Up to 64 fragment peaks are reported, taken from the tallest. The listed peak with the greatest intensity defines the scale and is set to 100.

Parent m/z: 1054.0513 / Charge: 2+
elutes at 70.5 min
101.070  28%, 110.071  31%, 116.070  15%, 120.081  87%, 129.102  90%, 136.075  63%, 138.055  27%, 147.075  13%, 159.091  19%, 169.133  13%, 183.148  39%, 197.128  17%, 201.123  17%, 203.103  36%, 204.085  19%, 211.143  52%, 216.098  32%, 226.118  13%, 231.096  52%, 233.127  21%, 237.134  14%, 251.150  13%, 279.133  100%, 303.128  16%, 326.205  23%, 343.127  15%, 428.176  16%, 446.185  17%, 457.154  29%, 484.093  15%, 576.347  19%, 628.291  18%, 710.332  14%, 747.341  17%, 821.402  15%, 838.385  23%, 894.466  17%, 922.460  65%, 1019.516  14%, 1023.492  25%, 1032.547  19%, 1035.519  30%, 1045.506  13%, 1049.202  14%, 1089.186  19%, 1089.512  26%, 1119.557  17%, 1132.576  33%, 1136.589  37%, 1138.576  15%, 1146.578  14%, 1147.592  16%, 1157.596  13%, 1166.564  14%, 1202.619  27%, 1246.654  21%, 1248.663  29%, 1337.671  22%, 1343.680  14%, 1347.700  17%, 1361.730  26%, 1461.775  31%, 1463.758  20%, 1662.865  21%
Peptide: TESQSLTLTDVENLHLPLP
Confidence: highly likely, 90%
Other contenders: none
Chemical formula: C92H151N23O33
Mass error: +1.7 ppm
Bond coverage: 7 of 18
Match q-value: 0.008
Source protein: Beta-casein (CSN2, P02666)
Protein's organism: Bos taurus
Measured neutral mass: 2106.088 Da
Assigned peaks:
101.070: imm(Q)
110.071: imm(H)
116.070: y(1)
203.103: a(2)
211.143: y(2)-H2O
231.096: b(2)
326.205: y(3)
428.176: b(4)-H2O
446.185: b(4)
576.347: y(5)
628.291: b(6)-H2O
747.341: b(7)
1461.775: y(13)

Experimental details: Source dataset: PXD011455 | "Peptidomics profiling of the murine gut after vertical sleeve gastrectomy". Sample origin: Mus musculus. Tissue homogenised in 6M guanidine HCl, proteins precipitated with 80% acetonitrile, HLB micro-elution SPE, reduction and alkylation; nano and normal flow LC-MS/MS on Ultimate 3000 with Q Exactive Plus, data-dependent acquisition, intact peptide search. Sample details: extract: 80% acetonitrile supernatant, HLB solid phase extraction, reduced and alkylated peptides. These peptides were analyzed without prior protease digestion.